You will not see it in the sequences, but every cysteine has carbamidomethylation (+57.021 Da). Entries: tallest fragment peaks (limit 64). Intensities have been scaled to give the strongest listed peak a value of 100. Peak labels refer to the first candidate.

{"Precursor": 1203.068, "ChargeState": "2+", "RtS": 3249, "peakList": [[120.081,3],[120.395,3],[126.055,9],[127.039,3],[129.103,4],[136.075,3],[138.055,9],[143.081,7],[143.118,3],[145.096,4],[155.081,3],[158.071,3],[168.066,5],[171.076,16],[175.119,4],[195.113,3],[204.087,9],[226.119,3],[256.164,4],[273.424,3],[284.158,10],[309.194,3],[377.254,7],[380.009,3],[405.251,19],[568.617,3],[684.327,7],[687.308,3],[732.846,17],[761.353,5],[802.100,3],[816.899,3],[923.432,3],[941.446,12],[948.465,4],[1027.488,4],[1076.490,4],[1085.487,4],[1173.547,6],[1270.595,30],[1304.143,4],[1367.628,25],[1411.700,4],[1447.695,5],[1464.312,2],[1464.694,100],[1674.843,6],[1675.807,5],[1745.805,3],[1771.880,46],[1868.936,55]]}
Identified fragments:
* 175.119 = y1
* 761.353 = y6
* 1076.490 = y9
* 1173.547 = y10
* 1270.595 = y11
* 1367.628 = y12
* 684.327 = y12 2+
* 1464.694 = y13
* 732.846 = y13 2+
* 1674.843 = y15
* 1771.880 = y16
* 1868.936 = y17
* 941.446 = b10
* 1447.695 = y13-NH3
* 923.432 = b10-H2O
* 195.113 = internal PP
* 405.251 = internal PPPL
Call: GSSMSSPPPLPPPPPMSPSWSER
Match confidence: 90%
Mods: none
Matched intensity: 69%
Bonds covered: 10 of 22
Taxon: Homo sapiens
Observed mass: 2404.121 Da
Order not shown by the fragments: G1-S6, P9-L10, P15-S17, P18-E22

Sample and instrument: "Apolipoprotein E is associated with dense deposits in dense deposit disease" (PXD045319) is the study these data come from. The sample comes from Homo sapiens. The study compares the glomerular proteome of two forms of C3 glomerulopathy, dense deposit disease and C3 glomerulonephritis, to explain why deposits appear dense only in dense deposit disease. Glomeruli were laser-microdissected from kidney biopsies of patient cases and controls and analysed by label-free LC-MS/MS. Protease used: trypsin.